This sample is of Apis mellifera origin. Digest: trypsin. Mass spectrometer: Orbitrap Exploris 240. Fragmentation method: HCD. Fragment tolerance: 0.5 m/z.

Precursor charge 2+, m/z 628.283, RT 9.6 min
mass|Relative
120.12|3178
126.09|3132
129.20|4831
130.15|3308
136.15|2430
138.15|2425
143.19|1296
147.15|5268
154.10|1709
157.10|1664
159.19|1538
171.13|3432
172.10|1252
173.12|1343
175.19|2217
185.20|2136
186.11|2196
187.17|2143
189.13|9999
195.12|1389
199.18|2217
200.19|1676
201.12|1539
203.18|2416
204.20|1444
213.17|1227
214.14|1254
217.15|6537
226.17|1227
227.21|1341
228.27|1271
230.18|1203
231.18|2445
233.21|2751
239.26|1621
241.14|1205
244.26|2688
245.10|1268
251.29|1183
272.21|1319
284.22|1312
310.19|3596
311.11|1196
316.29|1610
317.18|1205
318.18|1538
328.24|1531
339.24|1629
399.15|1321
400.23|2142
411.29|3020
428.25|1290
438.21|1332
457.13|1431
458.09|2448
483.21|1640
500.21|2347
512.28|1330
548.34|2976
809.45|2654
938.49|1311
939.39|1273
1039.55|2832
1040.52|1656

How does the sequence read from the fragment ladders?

Given a precursor m/z of 628.283 and a charge of 2+, the neutral mass equals 1254.551 Da.

Start at 19.018 (water plus a proton) and follow the y series from the C-terminus:
y1 147.15: +128.13 = K/Q
y2 310.19: +163.04 = Y
y3 411.29: +101.10 = T
y4 548.34: +137.05 = H
y6 809.45: +261.11 = a gap consistent with F + N, or M(+15.99) + N
y7 938.49: +129.04 = E
y8 1039.55: +101.06 = T
From the last y ion to the intact peptide (MH+): 216.01 = a gap consistent with C + L/I, or D + T, or E + S

b series, reading in from the N-terminus, initial value a proton (1.007):
b2 217.15: +216.14 = a gap consistent with C + L/I, or D + T, or E + S
b3 318.18: +101.03 = T

The steps fix {216.14}TE{261.11}HTY(K/Q), where a mass stands for residues that they leave open.

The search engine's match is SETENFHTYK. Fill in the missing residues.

- SE: calculated 216.075, observed 216.14
- NF: calculated 261.111, observed 261.11
Total: 1254.552 Da calculated, 1254.551 Da from the precursor.

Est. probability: 99%
What each peak is:
189.13 → a2
217.15 → b2
147.15 → y1
129.20 → y1-H2O
310.19 → y2
120.12 → imm F
411.29 → y3
548.34 → y4
1039.55 → y8
809.45 → y6
136.15 → imm Y
199.18 → b2-H2O
1040.52 → y8 13C
318.18 → b3
938.49 → y7